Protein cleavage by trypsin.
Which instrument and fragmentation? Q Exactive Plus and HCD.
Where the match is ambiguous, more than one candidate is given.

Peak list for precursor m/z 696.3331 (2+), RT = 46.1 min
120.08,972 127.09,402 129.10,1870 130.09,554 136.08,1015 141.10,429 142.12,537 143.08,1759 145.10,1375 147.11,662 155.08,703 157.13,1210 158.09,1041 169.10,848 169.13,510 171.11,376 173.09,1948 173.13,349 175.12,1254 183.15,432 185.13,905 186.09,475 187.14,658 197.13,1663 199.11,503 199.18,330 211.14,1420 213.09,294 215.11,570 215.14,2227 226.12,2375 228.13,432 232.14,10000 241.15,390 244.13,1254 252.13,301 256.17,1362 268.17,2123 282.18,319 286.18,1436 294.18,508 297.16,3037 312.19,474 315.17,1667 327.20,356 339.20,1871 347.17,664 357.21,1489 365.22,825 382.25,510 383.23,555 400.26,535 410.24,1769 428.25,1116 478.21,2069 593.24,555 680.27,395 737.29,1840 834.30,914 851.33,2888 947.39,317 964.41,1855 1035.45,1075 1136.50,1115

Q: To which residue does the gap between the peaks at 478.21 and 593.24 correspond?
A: Delta = 115.03; match: aspartate (D) (residue mass 115.03).

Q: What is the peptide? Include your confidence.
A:
1. AAITALNGSDMDGR, 99%

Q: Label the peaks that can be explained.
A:
* 143.08 = b2+
* 145.10 = int TA-CO
* 155.08 = int TA-H2O
* 157.13 = int AI-CO
* 158.09 = y1-NH3+
* 173.09 = int TA
* 175.12 = y1+
* 185.13 = int AI
* 187.14 = int IT-CO
* 197.13 = int IT-H2O
* 215.11 = y2-NH3+
* 215.14 = int IT
* 228.13 = int LN
* 232.14 = y2+
* 256.17 = b3+
* 268.17 = int AIT-H2O
* 286.18 = int AIT
* 339.20 = b4-H2O+
* 347.17 = y3+
* 357.21 = b4+
* 400.26 = a5+
* 410.24 = b5-H2O+
* 428.25 = b5+
* 478.21 = y4+
* 593.24 = y5+
* 680.27 = y6+
* 737.29 = y7+
* 834.30 = y8-NH3+
* 851.33 = y8+
* 947.39 = y9-NH3+
* 964.41 = y9+
* 1035.45 = y10+
* 1136.50 = y11+

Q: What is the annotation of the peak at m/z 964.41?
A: Assignment for m/z 964.41: y9+, i.e. the last 9 residues (LNGSDMDGR), charge 1+.